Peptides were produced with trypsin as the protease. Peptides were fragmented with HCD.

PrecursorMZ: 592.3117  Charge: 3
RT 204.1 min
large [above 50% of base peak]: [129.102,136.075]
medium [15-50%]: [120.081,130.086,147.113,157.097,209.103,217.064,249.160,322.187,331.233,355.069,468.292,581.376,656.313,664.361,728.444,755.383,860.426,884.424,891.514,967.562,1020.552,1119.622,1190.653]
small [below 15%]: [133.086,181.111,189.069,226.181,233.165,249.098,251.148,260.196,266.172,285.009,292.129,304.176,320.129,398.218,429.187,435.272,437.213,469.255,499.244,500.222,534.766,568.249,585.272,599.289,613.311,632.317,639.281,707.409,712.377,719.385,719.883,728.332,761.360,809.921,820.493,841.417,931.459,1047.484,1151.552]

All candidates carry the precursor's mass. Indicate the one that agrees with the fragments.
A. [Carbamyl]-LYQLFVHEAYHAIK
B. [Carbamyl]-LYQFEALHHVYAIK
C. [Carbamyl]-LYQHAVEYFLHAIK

C, namely [Carbamyl]-LYQHAVEYFLHAIK.

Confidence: very strong
What each peak is: imm F (120.081), a1 (129.102), y1-NH3 (130.086), imm Y (136.075), y1 (147.113), b1 (157.097), internal HA (209.103), internal LH (251.148), y2 (260.196), internal YQ (292.129), internal LHA (322.187), y3 (331.233), internal FLH (398.218), internal YQH (429.187), internal LHAI (435.272), internal HAVE (437.213), y4 (468.292), internal FLHA (469.255), internal YQHA (500.222), b4-NH3 (568.249), y5 (581.376), b4 (585.272), b5-NH3 (639.281), b5 (656.313), y11^2 (664.361), y12-H2O^2 (719.385), y12-NH3^2 (719.883), y6 (728.444), b6 (755.383), y13^2 (809.921), b7 (884.424), y7 (891.514), y8 (1020.552), b8 (1047.484), y9 (1119.622), y10 (1190.653)